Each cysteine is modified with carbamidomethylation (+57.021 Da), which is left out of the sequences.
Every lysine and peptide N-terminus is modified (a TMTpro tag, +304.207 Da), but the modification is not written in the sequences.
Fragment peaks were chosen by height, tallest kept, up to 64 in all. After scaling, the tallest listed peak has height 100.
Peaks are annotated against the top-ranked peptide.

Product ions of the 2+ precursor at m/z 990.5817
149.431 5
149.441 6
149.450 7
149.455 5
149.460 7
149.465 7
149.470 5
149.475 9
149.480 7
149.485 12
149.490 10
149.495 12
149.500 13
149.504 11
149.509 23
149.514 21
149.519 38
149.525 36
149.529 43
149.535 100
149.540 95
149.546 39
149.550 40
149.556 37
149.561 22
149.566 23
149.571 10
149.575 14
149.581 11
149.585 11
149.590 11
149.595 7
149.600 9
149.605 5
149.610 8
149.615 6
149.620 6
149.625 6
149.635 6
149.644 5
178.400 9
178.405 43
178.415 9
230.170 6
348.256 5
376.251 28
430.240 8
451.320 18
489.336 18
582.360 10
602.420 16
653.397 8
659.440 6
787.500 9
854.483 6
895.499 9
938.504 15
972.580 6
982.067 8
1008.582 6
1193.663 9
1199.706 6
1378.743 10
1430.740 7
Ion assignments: 451.320 -> y_1, 582.360 -> y_2, 653.397 -> y_3, 895.499 -> y_5, 1008.582 -> y_6, 1193.663 -> y_8, 1378.743 -> y_10, 376.251 -> b_1, 489.336 -> b_2, 602.420 -> b_3, 659.440 -> b_4, 787.500 -> b_5, 972.580 -> b_7, 1199.706 -> b_9, 348.256 -> a_1, 982.067 -> prec-NH3++
Candidate peptides:
- ALIGQGQLNQAMK (0.99)
Mods: only the fixed ones
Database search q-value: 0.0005
Organism: Homo sapiens
Precursor neutral mass: 1979.149 Da
Cleavage: one end was not made by the enzyme
Order not shown by the fragments: G6-Q7

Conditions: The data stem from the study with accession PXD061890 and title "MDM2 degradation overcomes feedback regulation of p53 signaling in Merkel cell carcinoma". Species sampled: Homo sapiens. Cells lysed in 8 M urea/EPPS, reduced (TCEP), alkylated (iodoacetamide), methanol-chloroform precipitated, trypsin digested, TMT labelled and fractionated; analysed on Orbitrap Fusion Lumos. The peptides come from proteins digested with trypsin. Fragment spectra were generated by HCD and measured on Orbitrap Fusion Lumos.